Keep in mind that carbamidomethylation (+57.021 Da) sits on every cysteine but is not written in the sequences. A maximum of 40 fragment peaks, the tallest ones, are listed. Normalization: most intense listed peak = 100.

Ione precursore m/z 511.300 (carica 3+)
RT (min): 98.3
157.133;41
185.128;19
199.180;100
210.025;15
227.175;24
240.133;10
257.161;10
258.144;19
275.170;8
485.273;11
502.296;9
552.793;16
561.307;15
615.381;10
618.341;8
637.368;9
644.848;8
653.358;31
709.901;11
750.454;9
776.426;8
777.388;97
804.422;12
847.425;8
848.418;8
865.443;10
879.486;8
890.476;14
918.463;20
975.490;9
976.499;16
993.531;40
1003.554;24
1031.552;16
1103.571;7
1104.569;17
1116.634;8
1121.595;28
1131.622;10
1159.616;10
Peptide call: IIAIQNEILNLQK + a sodium ion in place of a proton (+21.982 Da) (site open)
Chance of being right: 90%
Alternatives: none close
Source protein: Leucine-rich repeat-containing protein DDB_G0290503 isoform X1 (LOC106569441, A0ABM3CUI0); Species: Salmo salar; Neutral mass: 1530.878 Da
What each peak is: 157.133 (internal IA-CO), 185.128 (internal IA), 199.180 (a2), 227.175 (b2), 257.161 (y2-H2O), 258.144 (y2-NH3), 275.170 (y2), 485.273 (y4-NH3), 502.296 (y4), 615.381 (y5), 644.848 (y11-NH3^2), 653.358 (y11^2), 709.901 (y12^2), 776.426 (a7), 804.422 (b7), 879.486 (y7), 976.499 (y8-NH3), 993.531 (y8), 1103.571 (y9-H2O), 1104.569 (y9-NH3), 1121.595 (y9)

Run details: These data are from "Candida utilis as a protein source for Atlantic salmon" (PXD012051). Sample origin: Salmo salar. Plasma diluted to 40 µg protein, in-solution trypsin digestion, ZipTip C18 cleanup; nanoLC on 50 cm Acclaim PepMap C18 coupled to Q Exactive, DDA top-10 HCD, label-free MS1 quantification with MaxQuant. Sample details: material: blood plasma. Protease: trypsin. What were the spectra measured on? Q Exactive.